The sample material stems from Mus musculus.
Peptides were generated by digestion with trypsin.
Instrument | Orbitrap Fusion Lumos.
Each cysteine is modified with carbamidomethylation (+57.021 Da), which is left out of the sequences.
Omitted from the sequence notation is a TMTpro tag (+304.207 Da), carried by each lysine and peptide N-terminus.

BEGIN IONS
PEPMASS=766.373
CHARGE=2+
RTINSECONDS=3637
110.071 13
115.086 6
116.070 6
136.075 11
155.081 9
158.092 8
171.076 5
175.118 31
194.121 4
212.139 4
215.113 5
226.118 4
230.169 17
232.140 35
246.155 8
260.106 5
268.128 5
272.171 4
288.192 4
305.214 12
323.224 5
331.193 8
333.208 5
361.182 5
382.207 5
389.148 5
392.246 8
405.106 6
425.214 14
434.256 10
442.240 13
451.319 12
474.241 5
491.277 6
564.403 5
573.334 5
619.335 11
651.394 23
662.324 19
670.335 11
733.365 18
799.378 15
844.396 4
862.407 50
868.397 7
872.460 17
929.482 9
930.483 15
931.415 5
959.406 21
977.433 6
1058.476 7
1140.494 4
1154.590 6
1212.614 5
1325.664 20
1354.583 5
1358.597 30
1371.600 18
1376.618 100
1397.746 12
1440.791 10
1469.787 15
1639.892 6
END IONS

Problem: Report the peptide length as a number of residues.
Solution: 10 residues in total.

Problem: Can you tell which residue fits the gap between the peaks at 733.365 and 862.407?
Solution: The gap equals 129.042 and corresponds to glutamate (E), which has a residue mass of 129.043.

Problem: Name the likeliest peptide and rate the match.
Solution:
1. SYDECVLEGR (99%)

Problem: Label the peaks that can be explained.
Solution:
ion	m/z
y7	862.407
y2	232.140
y1	175.118
b5	959.406
y6	733.365
b4	799.378
intact tag	305.214
immonium Y	136.075
b3	670.335
b1	392.246
y1-NH3	158.092
b6	1058.476
y8	977.433
internal DEC	405.106
y2-NH3	215.113
internal ECV	389.148
a5	931.415
y3	361.182
y5	573.334
y9	1140.494
y7-H2O	844.396

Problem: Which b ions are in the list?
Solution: b1, b3, b4, b5 and b6.